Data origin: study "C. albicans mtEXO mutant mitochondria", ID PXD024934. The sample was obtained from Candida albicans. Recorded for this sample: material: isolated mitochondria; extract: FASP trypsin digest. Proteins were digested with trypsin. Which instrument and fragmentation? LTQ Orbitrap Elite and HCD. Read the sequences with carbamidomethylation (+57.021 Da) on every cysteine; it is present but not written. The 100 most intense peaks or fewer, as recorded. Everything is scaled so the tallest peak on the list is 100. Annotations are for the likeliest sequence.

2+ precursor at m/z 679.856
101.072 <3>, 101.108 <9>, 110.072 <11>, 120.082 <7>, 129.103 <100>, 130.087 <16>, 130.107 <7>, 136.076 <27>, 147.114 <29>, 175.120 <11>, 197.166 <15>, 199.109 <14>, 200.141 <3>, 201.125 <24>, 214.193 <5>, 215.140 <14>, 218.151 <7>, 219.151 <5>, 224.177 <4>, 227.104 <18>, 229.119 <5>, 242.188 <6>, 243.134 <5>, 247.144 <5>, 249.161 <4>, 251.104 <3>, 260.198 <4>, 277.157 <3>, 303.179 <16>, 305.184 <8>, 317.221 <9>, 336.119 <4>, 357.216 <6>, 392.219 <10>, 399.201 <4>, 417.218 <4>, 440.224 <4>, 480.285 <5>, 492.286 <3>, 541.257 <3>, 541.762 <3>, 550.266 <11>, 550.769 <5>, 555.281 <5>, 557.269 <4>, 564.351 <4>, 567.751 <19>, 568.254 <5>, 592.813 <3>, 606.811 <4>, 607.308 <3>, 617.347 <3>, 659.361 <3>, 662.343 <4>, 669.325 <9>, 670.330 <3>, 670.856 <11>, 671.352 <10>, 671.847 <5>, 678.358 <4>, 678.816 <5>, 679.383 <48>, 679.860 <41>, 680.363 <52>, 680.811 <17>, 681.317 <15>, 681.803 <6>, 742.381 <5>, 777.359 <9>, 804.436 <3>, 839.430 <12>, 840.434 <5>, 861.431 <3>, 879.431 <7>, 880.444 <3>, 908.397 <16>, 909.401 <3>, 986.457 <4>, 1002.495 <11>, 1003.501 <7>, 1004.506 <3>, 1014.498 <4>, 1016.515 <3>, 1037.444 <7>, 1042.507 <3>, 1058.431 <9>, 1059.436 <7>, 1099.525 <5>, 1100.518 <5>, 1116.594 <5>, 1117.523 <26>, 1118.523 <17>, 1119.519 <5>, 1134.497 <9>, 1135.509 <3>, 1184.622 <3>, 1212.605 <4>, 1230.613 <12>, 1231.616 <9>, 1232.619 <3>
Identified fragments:
- 129.10: y1-H2O
- 680.36: prec²⁺ M+1
- 679.86: prec²⁺
- 147.11: y1
- 136.08: immonium Y
- 1117.52: y10
- 201.13: y2-NH3
- 1118.52: y10 M+1
- 130.09: y1-NH3
- 839.43: y8
- 1230.61: y11
- 670.86: prec-H2O²⁺
- 1002.50: y9
- 392.22: y4
- 669.33: y6
- 1231.62: y11 M+1
- 101.11: a1
- 305.18: y3
- 1003.50: y9 M+1
- 218.15: y2
- 130.11: y1-H2O M+1
- 357.22: b3
- 242.19: b2
- 555.28: y5
- 214.19: a2
- 1119.52: y10 M+2
- 840.43: y8 M+1
- 224.18: b2-H2O
- 1212.61: b11
- 336.12: DYG internal
- 804.44: b7
- 670.33: y6 M+1
- 200.14: y2-H2O
- 1004.51: y9 M+2
- 1232.62: y11 M+2
Plausible peptides:
1) KIDYGINYSSAK (99%)
PTMs: none
Molecular formula: C61H95N15O20
Share of listed intensity explained: 52%
Backbone bonds with an ion: 10 of 11
Residues whose order the peaks leave open: G5-I6